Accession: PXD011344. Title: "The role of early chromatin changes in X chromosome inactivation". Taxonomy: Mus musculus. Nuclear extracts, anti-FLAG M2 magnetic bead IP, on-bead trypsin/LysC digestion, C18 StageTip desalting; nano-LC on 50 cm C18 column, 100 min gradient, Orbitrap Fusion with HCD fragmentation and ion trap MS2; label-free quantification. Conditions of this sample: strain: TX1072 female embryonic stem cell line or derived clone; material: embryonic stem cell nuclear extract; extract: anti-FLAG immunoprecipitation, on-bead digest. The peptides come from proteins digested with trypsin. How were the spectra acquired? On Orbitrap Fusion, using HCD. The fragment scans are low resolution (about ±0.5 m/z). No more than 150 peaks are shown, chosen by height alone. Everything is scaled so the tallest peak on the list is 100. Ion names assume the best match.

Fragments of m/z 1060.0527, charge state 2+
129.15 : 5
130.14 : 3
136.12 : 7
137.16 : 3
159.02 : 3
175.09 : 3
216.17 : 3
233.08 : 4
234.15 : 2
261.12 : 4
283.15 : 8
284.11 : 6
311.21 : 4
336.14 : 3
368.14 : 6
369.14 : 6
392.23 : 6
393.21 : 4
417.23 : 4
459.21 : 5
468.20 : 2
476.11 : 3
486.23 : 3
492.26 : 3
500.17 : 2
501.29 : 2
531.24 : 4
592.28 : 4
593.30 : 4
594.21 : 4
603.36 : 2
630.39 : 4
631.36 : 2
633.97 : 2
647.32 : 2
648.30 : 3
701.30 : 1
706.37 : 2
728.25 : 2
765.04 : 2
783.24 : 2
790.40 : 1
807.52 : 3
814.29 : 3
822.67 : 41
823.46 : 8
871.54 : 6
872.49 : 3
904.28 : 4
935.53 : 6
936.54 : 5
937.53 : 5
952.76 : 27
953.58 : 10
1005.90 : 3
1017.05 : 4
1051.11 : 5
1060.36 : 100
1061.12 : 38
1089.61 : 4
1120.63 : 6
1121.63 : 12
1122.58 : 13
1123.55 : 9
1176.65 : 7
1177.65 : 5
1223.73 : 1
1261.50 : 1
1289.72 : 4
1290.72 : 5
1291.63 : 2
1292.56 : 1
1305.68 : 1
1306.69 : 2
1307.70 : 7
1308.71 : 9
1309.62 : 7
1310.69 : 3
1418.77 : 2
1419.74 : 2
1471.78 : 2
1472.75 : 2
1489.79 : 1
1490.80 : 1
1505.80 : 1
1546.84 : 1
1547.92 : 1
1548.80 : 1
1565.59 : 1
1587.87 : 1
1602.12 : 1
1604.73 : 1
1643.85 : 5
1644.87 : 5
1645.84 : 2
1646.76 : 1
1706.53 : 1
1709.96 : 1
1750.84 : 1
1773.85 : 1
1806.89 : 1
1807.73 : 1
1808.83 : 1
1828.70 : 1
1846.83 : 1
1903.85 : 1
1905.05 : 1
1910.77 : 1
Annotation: immonium Y at 136.12, immonium W at 159.02, y1 at 175.09, b2 at 216.17, b4-NH3 at 459.21, b4 at 476.11, y4 at 531.24, b7 at 701.30, y15-H2O^2 at 765.04, y16^2 at 822.67, y8 at 871.54, y8 M+1 at 872.49, y17^2 at 904.28, y18^2 at 952.76, precursor-H2O^2 at 1051.11, y10 at 1089.61, y11 at 1176.65, y11 M+1 at 1177.65, y12 at 1289.72, b13 at 1305.68, y13 at 1418.77, y13 M+1 at 1419.74, y15 at 1546.84, y15 M+1 at 1547.92, y16 at 1643.85, y16 M+1 at 1644.87
Candidate: SKPYPGAELSSMGAIVWAVR
Conf.: 0.99
PTMs: none
Error: -1.1 ppm
Intensity explained: 29%
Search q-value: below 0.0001
Protein: Signal-induced proliferation-associated 1-like protein 1 (Sipa1l1, Q8C0T5)
Position in protein: 845-864
Protein's organism: Mus musculus
Observed mass: 2118.091 Da
Order not shown by the fragments: S1-K2, G6-A7, S11-M12, A14-V16, W17-V19